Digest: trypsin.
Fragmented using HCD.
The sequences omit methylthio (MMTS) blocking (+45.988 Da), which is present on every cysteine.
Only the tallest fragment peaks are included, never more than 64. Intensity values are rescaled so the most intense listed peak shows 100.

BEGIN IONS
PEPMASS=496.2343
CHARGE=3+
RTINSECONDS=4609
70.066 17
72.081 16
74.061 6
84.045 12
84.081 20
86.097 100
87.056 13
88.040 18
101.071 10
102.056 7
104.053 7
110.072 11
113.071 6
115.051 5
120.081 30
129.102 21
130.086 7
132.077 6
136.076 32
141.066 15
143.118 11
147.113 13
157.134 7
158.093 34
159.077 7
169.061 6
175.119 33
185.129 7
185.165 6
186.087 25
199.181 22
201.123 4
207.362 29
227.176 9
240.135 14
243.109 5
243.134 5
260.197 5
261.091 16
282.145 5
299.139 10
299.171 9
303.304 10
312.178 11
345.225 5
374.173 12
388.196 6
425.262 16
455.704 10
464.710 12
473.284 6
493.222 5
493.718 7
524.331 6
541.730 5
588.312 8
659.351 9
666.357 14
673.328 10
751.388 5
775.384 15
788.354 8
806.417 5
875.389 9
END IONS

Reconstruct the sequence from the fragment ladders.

The neutral mass calculated from the precursor m/z 496.2343 and charge 3+ is 1485.681 Da.

y series, C-terminal end first, starting from the mass of water plus a proton (19.018):
y1 175.119: +156.101 = R
y2 312.178: +137.059 = H
y3 425.262: +113.084 = L/I
y4 524.331: +99.069 = V
y5 673.328: +148.997 = C(+45.99)
y6 788.354: +115.026 = D
y7 875.389: +87.035 = S
Step from the final y ion to the whole peptide (MH+): 611.30 = residues left unassigned

The b ions, taken from the N-terminus, build up from a proton (1.007):
b2 186.087: +185.080 = a gap that may be A + N, or G + Q (this step gives no order)
b3 299.171: +113.084 = L/I

The complement of y 875.389 lies 313.14 from b 299.171: residues left unassigned

Combined: <185.080>L<313.14>SDCVLHR. These steps give only the mass of each gap. Any L could be I.

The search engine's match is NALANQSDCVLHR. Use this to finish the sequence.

NA weighs 185.080, for the gap of 185.080.
ANQ weighs 313.139, for the gap of 313.14.
Total: 1485.682 Da calculated, 1485.681 Da from the precursor.

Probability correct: 99%
Labelled peaks: 72.08 = Imm-V, 84.05 = Imm-Q-NH3, 86.10 = Imm-L/I, 87.06 = a1, 88.04 = Imm-D, 101.07 = Imm-Q, 110.07 = Imm-H, 158.09 = a2, 169.06 = b2-NH3, 175.12 = y1, 186.09 = b2, 282.15 = b3-NH3, 299.17 = b3, 312.18 = y2, 425.26 = y3, 493.22 = y8-H2O++, 493.72 = y8-NH3++, 524.33 = y4, 673.33 = y5, 788.35 = y6, 875.39 = y7
Probably co-isolated: DAFADAVQR/2 at m/z 496.75, with 473.28 = y4, 588.31 = y5, 659.35 = y6, 806.42 = y7